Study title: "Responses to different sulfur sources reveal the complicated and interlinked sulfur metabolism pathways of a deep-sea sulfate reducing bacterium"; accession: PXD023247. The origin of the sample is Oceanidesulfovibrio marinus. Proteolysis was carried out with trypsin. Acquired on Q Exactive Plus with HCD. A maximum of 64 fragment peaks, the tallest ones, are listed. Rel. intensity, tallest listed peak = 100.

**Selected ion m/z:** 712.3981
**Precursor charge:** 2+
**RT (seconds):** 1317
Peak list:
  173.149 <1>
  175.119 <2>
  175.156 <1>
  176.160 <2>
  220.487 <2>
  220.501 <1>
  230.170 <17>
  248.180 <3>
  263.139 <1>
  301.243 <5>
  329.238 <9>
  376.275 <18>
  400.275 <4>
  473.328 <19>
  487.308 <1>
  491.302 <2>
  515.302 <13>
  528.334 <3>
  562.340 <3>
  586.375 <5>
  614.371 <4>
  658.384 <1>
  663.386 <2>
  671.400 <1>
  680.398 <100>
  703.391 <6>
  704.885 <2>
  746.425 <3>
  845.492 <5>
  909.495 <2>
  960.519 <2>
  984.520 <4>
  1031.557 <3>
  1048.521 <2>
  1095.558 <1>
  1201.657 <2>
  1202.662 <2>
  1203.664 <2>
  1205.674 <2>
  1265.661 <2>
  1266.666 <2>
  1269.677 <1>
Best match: [TMT6plex]-VADVM[Oxidation]TADK[TMT6plex] (near certain, 99%)
Modified residues: a TMT 6/10/11-plex tag on the N-terminus, oxidation on M5 and a TMT 6/10/11-plex tag on K9 | Calculated monoisotopic mass: 1422.7794 Da | Precursor mass error: +1.6 ppm | Intensity explained: 80% | Bond coverage: 8 of 8
Peak labels:
ion	m/z
precursor-CH4SO^2	680.398
y1	376.275
intact tag	230.170
b3	515.302
b1	329.238
precursor-H2O^2	703.391
a4	586.375
a1	301.243
y6-CH4SO	845.492
b2	400.275
b8-CH4SO	984.520
b4	614.371
y5-CH4SO	746.425
y3	562.340
y8-CH4SO	1031.557
y4	663.386
y2	491.302
y6	909.495
y7-CH4SO	960.519
b8	1048.521
y8	1095.558
a3	487.308